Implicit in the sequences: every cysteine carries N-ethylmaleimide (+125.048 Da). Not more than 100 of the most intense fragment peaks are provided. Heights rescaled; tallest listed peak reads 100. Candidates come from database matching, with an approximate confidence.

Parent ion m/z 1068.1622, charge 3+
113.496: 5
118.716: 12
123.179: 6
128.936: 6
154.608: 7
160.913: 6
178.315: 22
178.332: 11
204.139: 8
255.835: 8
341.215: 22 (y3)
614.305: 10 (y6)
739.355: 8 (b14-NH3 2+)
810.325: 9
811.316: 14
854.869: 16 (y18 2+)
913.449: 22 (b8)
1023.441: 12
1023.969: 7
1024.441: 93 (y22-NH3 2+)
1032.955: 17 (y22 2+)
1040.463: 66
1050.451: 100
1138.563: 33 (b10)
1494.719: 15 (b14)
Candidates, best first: {"ILSHSNNFPQPTSAPSTSSSTSSASDGTDPPK": "60%"}
Precursor neutral mass: 3201.465 Da

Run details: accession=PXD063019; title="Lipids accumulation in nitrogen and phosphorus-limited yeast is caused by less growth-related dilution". Species listed for the study: Yarrowia lipolytica and Rhodotorula toruloides. Conditions of this sample: strain: IFO0880; material: cells; method: label-free data-dependent acquisition, Orbitrap Fusion Lumos. Digestion of the proteins employed trypsin. The spectra were recorded with HCD fragmentation.